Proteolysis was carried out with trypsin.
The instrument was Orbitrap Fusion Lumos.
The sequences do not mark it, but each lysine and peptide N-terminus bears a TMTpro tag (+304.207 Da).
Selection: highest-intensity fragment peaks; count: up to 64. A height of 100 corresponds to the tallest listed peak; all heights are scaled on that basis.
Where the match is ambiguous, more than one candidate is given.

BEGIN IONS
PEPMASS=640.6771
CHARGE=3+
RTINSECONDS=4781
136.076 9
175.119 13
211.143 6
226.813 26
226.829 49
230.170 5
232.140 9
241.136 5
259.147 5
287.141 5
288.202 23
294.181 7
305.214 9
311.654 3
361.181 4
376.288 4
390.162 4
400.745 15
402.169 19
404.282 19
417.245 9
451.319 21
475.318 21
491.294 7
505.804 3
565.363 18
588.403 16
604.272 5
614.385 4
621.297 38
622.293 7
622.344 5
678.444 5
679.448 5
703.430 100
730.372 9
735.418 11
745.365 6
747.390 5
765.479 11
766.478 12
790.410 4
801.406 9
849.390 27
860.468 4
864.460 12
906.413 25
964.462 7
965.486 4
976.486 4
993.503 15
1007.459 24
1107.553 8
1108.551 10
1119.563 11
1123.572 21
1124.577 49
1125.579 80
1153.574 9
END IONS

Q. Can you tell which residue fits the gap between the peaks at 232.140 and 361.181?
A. It works out to 129.041, which fits glutamine (Q) with deamidation (residue mass 129.043).

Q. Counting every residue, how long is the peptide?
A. 15 residues in total.

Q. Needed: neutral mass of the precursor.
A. 1919.009 Da, which is the difference m/z − 1.00728 multiplied by 3.

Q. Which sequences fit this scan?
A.
1. VALDPLTGPMPYQ(deam)GR (99%)

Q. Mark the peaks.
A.
175.119: y1
232.140: y2
361.181: y3
621.297: y5
849.390: y7
906.413: y8
1007.459: y9
404.282: b1
475.318: b2
588.403: b3
703.430: b4
604.272: y5-NH3
376.288: a1
390.162: int PYQ(deam)
136.076: Y immonium
305.214: intact tag

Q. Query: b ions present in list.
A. b1, b2, b3 and b4.

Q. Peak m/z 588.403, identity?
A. The ion observed at m/z 588.403 is b3. It represents the first 3 residues (VAL), charge 1+.

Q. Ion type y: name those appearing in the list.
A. y1, y2, y3, y5, y7, y8 and y9.